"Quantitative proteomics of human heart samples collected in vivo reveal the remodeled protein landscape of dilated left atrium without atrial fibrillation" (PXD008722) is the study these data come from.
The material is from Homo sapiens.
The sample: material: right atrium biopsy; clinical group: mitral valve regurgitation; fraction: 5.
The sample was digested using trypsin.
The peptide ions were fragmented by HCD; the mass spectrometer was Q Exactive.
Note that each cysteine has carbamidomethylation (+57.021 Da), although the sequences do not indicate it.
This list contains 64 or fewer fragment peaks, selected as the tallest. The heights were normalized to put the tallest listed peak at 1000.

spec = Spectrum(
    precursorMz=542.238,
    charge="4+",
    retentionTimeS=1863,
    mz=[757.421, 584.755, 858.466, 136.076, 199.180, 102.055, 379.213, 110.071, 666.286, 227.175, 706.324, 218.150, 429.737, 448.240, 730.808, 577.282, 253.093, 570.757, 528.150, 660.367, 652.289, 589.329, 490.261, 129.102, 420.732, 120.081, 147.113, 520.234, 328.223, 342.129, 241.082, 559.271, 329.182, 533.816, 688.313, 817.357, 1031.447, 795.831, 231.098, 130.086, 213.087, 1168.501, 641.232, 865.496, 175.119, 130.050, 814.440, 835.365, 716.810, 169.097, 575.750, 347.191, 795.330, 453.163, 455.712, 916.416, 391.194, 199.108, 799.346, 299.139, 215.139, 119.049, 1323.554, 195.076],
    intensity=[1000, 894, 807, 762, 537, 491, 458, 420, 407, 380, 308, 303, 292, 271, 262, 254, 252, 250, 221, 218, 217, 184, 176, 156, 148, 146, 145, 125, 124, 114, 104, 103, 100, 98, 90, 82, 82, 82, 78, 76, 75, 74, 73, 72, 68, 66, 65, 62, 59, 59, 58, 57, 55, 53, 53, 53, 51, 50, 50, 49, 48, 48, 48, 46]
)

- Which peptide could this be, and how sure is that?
  HDCDLLREQ(deam)YEEETEAK (prob. 99%)

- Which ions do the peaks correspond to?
  102.055 -> imm(E), 110.071 -> imm(H), 129.102 -> y1-H2O, 130.086 -> y1-NH3, 136.076 -> imm(Y), 147.113 -> y1, 199.180 -> int(LL-CO), 213.087 -> int(ET-H2O), 218.150 -> y2, 227.175 -> int(LL), 231.098 -> int(ET), 253.093 -> b2, 329.182 -> y3-H2O, 347.191 -> y3, 448.240 -> y4, 455.712 -> b7++, 520.234 -> b8++, 528.150 -> b4, 559.271 -> y5-H2O, 575.750 -> b9-H2O++, 577.282 -> y5, 584.755 -> b9++, 641.232 -> b5, 666.286 -> b10++, 688.313 -> y6-H2O, 706.324 -> y6, 730.808 -> b11++, 795.330 -> b12++, 795.831 -> b12++ 13C, 817.357 -> y7-H2O, 835.365 -> y7, 1168.501 -> b9